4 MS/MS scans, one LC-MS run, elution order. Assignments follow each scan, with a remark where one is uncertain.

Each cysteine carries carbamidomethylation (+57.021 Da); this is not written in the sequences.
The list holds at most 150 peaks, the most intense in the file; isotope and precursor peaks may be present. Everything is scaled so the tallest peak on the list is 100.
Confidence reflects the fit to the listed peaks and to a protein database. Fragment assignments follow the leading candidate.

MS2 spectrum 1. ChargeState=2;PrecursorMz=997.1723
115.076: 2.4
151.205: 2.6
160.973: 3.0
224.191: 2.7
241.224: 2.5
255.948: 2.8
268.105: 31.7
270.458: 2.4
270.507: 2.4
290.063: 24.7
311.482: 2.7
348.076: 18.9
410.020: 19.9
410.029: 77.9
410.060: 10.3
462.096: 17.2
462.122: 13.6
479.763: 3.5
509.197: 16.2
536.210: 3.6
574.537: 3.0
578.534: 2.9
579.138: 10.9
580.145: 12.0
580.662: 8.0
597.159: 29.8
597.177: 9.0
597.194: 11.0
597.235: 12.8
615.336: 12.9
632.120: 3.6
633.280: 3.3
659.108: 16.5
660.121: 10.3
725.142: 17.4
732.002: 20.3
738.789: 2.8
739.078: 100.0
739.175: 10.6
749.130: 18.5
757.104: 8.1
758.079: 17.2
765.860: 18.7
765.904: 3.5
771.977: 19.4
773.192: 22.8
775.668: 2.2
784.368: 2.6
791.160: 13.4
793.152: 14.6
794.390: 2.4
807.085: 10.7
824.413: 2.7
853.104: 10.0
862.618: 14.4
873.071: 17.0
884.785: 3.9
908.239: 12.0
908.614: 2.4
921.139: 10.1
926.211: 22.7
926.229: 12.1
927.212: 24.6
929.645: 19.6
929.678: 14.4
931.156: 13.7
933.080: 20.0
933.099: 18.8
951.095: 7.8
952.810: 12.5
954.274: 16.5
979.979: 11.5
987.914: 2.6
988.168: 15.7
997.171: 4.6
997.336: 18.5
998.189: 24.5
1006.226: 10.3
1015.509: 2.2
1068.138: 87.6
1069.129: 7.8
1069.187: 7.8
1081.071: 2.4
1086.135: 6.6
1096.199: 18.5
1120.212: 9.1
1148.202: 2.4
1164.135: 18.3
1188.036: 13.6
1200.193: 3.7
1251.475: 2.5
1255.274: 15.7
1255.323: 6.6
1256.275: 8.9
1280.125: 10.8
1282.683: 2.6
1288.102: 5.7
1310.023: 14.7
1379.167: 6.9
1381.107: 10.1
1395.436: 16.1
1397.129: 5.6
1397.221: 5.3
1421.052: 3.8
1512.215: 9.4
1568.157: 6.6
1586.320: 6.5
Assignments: nothing assigned
Likeliest peptide: unknown
Observed mass: 1992.330 Da

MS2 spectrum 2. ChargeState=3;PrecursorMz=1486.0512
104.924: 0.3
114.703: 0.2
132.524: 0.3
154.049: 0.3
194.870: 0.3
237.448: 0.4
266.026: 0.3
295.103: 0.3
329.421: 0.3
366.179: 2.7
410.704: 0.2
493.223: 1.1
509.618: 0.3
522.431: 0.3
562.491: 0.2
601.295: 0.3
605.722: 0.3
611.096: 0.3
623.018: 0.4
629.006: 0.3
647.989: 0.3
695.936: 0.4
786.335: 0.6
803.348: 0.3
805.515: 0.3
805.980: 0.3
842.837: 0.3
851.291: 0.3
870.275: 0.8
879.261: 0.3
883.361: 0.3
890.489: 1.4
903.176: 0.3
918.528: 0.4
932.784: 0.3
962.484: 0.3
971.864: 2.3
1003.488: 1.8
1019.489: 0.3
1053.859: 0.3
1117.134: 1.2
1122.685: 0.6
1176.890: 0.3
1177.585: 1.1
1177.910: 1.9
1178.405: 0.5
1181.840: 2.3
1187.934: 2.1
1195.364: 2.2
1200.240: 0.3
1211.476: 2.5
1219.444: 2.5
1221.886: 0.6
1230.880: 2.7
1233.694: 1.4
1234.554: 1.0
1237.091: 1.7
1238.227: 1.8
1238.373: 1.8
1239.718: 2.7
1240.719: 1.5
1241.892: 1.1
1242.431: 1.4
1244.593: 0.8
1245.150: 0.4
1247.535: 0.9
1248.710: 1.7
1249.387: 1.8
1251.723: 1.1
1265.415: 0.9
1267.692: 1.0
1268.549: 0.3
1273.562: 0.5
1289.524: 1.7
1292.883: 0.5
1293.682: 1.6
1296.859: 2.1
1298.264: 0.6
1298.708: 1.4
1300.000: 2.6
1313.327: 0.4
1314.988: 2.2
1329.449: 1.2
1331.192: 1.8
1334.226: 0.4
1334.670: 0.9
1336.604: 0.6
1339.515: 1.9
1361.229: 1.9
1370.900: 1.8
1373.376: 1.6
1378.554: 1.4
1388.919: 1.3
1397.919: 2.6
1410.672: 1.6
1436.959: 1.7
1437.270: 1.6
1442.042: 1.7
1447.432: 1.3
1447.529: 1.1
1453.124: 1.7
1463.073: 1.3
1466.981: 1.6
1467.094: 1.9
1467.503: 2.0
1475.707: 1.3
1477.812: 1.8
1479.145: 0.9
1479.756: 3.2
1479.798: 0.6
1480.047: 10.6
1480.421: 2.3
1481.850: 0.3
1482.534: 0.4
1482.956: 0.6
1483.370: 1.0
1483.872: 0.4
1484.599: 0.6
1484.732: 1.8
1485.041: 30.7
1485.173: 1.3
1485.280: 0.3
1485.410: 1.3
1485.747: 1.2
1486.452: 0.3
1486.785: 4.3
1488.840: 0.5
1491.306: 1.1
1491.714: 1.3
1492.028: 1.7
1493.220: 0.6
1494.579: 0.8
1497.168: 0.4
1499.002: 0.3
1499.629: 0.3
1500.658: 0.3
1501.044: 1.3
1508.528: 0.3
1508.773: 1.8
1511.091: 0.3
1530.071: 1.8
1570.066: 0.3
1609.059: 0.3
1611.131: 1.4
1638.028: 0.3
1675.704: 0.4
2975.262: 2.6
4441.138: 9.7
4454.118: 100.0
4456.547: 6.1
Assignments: nothing assigned
Likeliest peptide: unassigned
Observed mass: 4455.132 Da

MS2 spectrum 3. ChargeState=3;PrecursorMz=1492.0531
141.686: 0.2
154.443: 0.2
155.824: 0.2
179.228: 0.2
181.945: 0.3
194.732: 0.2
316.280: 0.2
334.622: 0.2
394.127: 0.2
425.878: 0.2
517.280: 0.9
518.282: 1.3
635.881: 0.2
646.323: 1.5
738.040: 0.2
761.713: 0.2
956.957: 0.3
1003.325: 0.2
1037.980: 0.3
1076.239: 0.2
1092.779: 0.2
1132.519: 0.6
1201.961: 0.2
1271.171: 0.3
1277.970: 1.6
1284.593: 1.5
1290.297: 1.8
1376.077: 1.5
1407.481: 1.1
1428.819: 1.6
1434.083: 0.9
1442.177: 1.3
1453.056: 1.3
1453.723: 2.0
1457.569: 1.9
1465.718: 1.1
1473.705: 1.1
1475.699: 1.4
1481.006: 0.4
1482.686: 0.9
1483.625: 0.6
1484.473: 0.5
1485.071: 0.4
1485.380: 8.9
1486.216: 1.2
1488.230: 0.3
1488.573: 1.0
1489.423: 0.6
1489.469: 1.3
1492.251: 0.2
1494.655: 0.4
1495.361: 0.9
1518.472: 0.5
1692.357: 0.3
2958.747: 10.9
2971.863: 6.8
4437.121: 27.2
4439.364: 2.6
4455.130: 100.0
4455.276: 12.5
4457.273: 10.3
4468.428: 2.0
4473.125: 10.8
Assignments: nothing assigned
Likeliest peptide: unassigned
Observed mass: 4473.137 Da

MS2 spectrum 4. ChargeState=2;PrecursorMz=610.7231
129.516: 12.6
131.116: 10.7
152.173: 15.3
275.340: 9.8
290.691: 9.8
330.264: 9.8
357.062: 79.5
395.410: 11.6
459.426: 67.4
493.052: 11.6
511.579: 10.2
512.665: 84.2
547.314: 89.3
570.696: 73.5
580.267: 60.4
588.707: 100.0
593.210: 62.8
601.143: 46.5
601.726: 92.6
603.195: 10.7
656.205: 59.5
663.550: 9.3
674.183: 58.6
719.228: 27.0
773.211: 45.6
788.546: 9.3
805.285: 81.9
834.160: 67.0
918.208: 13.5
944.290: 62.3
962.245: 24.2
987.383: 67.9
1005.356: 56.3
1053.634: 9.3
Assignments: nothing assigned
Likeliest peptide: none found
Observed mass: 1219.432 Da

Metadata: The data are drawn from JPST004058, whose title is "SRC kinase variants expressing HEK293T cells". Taxonomy: Homo sapiens. The proteins were cleaved with trypsin.